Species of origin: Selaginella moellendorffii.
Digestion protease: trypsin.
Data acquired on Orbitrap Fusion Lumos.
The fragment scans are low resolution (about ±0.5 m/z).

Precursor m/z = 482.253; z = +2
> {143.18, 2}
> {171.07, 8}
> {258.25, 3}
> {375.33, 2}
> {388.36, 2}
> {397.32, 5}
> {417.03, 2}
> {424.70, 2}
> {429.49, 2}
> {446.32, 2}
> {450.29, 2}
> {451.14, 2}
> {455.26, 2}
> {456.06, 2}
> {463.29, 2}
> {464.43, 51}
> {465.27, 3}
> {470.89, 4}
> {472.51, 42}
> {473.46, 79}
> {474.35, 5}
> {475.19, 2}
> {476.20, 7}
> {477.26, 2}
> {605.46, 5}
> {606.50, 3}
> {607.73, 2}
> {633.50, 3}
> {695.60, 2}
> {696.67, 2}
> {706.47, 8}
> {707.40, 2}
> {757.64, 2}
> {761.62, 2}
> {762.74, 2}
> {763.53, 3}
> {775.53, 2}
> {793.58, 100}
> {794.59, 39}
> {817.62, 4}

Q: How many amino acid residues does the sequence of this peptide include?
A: Number of residues: 9.

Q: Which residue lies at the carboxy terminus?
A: Lysine [K].

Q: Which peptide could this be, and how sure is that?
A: AVSTETVEK 99%

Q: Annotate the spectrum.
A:
375.33: y3
605.46: y5
706.47: y6
793.58: y7
397.32: y7++
171.07: b2
817.62: b8
473.46: precursor-H2O++
606.50: y5 isotope
707.40: y6 isotope
794.59: y7 isotope

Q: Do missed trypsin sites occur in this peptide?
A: It has none.

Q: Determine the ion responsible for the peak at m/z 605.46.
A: The peak at m/z 605.46 is the ion y5, which here means the last 5 residues (ETVEK), charge 1+.

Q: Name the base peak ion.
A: Identity of m/z 793.58: y7 - the last 7 residues (STETVEK), charge 1+.